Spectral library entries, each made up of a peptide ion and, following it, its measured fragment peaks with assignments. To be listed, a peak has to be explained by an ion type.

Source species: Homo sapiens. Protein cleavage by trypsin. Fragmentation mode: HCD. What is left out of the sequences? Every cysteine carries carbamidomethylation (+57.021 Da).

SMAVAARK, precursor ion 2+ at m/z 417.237
104.053,0.042 "imm(M)"
115.087,0.015 "AA-CO internal"
129.103,0.077 "y1-H2O"
130.087,0.014 "y1-NH3"
143.082,0.763 "AA internal"
143.118,0.116 "AV-CO internal"
147.114,0.027 "y1"
171.113,0.051 "AV internal"
175.090,0.021 "MA-CO internal"
191.085,0.847 "a2"
203.085,0.039 "MA internal"
219.080,0.616 "b2"
242.150,0.014 "AVA internal"
272.682,0.055 "y5²⁺"
290.117,0.330 "b3"
299.183,0.015 "AAR internal"
303.214,0.016 "y2"
308.201,0.211 "y6²⁺"
361.192,0.031 "a4"
373.721,0.086 "y7²⁺"
374.255,0.092 "y3"
389.186,0.022 "b4"
428.263,0.017 "y4-NH3"
445.289,0.524 "y4"
544.358,0.397 "y5"
598.368,0.037 "y6-NH3"
615.394,1.000 "y6"
Match probability: 0.99